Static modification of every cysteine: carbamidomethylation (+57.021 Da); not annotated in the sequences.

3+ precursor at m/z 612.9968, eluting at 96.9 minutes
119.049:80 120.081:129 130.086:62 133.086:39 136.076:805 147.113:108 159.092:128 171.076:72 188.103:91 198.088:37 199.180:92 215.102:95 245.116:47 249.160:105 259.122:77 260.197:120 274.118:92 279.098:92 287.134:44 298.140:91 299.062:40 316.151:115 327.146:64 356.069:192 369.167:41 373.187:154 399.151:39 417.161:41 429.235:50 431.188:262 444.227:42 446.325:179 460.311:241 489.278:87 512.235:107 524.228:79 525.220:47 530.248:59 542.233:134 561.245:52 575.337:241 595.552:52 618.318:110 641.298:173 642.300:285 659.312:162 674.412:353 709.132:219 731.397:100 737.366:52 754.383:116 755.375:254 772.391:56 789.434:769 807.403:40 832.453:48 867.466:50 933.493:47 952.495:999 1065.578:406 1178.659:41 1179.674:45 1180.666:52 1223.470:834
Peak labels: 147.113 y1 +K, 260.197 y2 +L, 460.311 y4 +SL, 575.337 y5 +D, 674.412 y6 +V, 789.434 y7 +D, 952.495 y8 +Y, 1065.578 y9 +L, 1178.659 y10 +L, 287.134 b3 +NTA, 659.312 b6 +SWV, 772.391 b7 +L, 130.086 y1-NH3, 198.088 b2-H2O, 542.233 b5-H2O, 641.298 b6-H2O, 754.383 b7-H2O, 755.375 b7-NH3, 867.466 b8-H2O, 188.103 a2, 215.102 internal DV, 274.118 internal SW, 279.098 internal YD, 298.140 internal DSL-H2O, 316.151 internal DSL, 373.187 internal SWV, 417.161 internal DVDS, 429.235 internal DSLL, 136.076 imm(Y), 159.092 imm(W)
Best candidate: NTASWVLLYDVDSLLK, 99%
Calculated monoisotopic mass: 1835.9669 Da; Matched intensity: 62%; From protein: MIP05510p (CG12973, Q9VP43); Species: Drosophila melanogaster

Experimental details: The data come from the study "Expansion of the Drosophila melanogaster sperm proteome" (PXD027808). Biological source: Drosophila melanogaster. Sperm in LDS buffer with reducing agent, 1D SDS-PAGE, in-gel trypsin digestion; nano C18 EASY-spray column, 120 min acetonitrile gradient; Q Exactive, data-dependent Top 20 MS/MS. Conditions of this sample: strain: w1118; material: sperm from seminal vesicles; time: 7 days old; medium: cornmeal medium. Protease used: trypsin. Acquisition was done on Q Exactive.